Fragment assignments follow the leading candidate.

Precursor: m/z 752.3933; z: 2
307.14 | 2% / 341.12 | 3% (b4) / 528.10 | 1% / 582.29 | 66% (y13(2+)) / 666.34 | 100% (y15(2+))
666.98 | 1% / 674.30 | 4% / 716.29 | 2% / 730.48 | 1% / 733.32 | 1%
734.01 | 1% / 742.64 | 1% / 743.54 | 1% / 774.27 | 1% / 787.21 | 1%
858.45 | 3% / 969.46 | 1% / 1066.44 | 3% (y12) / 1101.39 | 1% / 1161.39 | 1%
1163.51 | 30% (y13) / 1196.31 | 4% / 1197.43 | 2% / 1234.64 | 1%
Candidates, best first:
- TAPAPPPAAGDGSAPVK - 90%
Molecular formula: C66H106N18O22; Error: -0.6 ppm; Intensity explained: 86%; Backbone bonds with an ion: 3 of 16; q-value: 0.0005; Protein's organism: Oryza sativa; Observed mass: 1502.772 Da; Order not shown by the fragments: T1-A2, P3-A4, P6-K17

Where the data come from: Species of origin: Oryza sativa. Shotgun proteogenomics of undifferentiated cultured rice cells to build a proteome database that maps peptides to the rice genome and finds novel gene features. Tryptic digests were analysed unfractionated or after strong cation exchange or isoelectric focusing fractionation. Sample details: material: undifferentiated cultured cells; extract: tryptic digest; fraction: SCX fraction 1. The digestion used trypsin. Acquired on LTQ Orbitrap. Expect fragment mass errors of up to 0.5 m/z.